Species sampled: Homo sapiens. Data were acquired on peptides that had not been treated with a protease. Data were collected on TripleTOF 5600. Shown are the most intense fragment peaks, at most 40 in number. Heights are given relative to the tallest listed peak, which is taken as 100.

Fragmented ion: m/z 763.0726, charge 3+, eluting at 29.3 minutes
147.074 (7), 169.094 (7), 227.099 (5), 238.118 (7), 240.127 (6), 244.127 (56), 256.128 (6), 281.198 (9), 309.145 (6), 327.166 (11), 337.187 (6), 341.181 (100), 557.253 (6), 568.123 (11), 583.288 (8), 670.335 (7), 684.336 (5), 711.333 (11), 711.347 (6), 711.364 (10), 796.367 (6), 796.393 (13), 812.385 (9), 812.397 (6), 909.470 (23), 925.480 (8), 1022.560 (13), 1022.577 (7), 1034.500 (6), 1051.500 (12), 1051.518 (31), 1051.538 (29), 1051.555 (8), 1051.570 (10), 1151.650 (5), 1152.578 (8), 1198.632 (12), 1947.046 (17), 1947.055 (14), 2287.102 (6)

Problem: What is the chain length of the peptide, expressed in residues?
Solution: It contains 22 residues.

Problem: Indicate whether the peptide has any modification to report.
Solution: No modifications to list.

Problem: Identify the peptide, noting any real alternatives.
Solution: {"APAPASATEILLTPAREEQPPQ": "99%"}

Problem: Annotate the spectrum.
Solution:
147.074 y1
169.094 b2
227.099 y2-NH3
238.118 internal-PAS-H2O
240.127 b3
244.127 y2
256.128 internal-PAS
327.166 internal-APAS
337.187 b4
341.181 y3
557.253 internal-PASATE
583.288 internal-PAREE
711.347 internal-PAREEQ
796.393 b9
909.470 b10
1022.560 b11
1034.500 y9-NH3
1051.518 y9
1051.538 y20-NH3^2+
1152.578 y10
1947.046 b19

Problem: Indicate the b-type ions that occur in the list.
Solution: b2, b3, b4, b9, b10, b11 and b19.